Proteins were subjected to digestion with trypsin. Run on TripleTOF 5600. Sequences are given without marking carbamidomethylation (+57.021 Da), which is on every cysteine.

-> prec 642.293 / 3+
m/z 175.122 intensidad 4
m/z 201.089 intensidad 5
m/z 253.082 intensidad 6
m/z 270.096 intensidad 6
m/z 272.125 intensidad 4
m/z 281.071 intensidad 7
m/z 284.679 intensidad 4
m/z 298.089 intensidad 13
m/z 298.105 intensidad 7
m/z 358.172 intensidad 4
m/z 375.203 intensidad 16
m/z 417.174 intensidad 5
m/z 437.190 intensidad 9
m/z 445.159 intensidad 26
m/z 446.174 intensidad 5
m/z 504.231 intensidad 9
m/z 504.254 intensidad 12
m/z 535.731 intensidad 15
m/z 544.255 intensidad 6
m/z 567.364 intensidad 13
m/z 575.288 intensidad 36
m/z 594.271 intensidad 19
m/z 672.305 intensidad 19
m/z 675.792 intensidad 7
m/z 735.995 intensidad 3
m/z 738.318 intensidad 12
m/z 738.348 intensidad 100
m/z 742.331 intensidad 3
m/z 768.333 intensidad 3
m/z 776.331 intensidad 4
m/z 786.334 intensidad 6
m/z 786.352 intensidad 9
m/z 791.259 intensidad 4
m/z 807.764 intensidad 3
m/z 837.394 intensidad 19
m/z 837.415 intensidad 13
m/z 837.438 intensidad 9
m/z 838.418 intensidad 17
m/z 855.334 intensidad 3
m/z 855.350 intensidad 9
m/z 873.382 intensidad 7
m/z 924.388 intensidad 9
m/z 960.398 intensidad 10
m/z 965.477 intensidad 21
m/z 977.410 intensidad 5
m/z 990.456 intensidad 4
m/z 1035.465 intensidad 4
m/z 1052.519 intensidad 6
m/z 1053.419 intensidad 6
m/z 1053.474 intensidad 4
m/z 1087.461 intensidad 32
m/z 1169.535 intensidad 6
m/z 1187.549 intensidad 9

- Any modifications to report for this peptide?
  No, nothing to report.

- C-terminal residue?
  Residue: arginine (R).

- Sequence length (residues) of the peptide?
  16 residues in total.

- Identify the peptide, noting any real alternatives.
  CHFVQNSSQVYAEAER, 0.99

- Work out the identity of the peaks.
  175.122 y1, 375.203 y3, 504.231 y4, 575.288 y5, 738.348 y6, 837.415 y7, 965.477 y8, 1052.519 y9, 298.105 b2, 445.159 b3, 672.305 b5, 786.334 b6, 873.382 b7, 437.190 b7++, 960.398 b8, 1187.549 b10, 594.271 b10++, 675.792 b11++, 358.172 y3-NH3, 1035.465 y9-NH3, 768.333 b6-H2O, 855.350 b7-H2O, 535.731 b9-H2O++, 1169.535 b10-H2O, 417.174 a3, 201.089 internal AE, 272.125 internal AEA

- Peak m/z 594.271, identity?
  At m/z 594.271 the ion is b10++, which denotes the first 10 residues (CHFVQNSSQV), charge 2+.

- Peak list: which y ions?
  y1, y3, y4, y5, y6, y7, y8 and y9.